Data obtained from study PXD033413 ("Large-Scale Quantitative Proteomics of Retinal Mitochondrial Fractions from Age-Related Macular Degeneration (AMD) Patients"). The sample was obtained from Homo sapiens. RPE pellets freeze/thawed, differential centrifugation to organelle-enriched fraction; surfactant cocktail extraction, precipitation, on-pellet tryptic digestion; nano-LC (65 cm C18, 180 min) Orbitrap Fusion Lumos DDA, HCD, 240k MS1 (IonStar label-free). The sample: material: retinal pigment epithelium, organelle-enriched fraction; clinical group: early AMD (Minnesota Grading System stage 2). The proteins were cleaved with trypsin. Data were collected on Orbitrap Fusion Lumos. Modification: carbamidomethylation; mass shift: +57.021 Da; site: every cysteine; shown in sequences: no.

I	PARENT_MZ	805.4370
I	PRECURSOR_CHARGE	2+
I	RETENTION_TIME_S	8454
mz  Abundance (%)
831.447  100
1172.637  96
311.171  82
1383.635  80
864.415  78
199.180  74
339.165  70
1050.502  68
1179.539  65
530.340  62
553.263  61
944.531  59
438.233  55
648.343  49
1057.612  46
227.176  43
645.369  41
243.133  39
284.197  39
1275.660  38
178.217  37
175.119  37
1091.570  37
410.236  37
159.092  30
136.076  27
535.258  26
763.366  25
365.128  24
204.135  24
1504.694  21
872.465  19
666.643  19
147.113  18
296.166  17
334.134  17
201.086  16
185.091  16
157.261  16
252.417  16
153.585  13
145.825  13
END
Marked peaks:
831.447 y(7)
1172.637 y(10)
311.171 a(4)
199.180 internal LL-CO
339.165 b(4)
530.340 y(5)
553.263 b(6)
944.531 y(8)
438.233 b(5)
1057.612 y(9)
227.176 internal LL
645.369 y(6)
175.119 y(1)
410.236 a(5)
159.092 immonium W
Potential peptides:
* (pyro)-QGGLVDLLWDGGLKR: secure
Modified residues: cyclisation to pyroglutamate on the N-terminus; Formula: C73H116N20O21; Share of listed intensity explained: 51%; Backbone bonds with an ion: 8 of 14; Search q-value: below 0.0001; Protein: Glycerol-3-phosphate acyltransferase 4 (GPAT4, Q86UL3); Location: 413-427; Taxon: Homo sapiens; Neutral mass: 1608.859 Da